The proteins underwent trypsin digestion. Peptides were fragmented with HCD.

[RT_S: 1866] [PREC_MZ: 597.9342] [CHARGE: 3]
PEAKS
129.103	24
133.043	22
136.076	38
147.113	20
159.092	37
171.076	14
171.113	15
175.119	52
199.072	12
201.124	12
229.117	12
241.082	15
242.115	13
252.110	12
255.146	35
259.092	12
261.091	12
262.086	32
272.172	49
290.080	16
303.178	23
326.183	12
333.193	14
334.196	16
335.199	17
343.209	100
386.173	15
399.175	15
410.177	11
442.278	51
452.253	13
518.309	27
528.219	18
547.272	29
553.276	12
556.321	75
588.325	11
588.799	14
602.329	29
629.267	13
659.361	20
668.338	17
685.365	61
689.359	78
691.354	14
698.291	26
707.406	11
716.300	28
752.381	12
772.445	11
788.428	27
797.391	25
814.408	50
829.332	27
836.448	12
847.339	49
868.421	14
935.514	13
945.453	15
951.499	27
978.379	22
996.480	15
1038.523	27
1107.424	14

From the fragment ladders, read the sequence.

In neutral form, the 3+ precursor at m/z 597.9342 has a mass of 1790.781 Da.

From a start of water plus a proton (19.018), the y ions read from the C-terminal end:
y1 175.119: +156.101 = R
y2 272.172: +97.053 = P
y3 343.209: +71.037 = A
y4 442.278: +99.069 = V
y5 556.321: +114.043 = N
y6 685.365: +129.044 = E
y7 814.408: +129.043 = E
y8 945.453: +131.045 = M
Between the last y ion and the whole peptide (MH+): 846.34 = a gap (residues unknown)

The b-ion series, read from the N-terminus, with a start of 1.007 (one proton):
b ion 399.175: +398.168 = a gap (residues unknown)
b ion 528.219: +129.044 = E
b ion 629.267: +101.048 = T
b ion 716.300: +87.033 = S
b ion 847.339: +131.039 = M
b ion 978.379: +131.040 = M
b ion 1107.424: +129.045 = E

Partial sequence: <gap 398.168>ETSMMEENVAPR.

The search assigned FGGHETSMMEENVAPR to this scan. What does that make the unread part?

Gap 398.168 -> FGGH (398.170)
Whole peptide: calculated 1790.772 Da, measured 1790.781.

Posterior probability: 99%
Peak identities: {"internal VA": 171.113, "y1": 175.119, "internal EE-H2O": 241.082, "internal GGH": 252.110, "y2-NH3": 255.146, "internal EE": 259.092, "internal ME": 261.091, "y2": 272.172, "y3-NH3": 326.183, "y3": 343.209, "b4": 399.175, "y4": 442.278, "b5": 528.219, "y5": 556.321, "b6": 629.267, "y6-NH3": 668.338, "y6": 685.365, "b7-H2O": 698.291, "b7": 716.300, "y7": 814.408, "b8-H2O": 829.332, "b8": 847.339, "y8": 945.453, "b9": 978.379, "b10": 1107.424}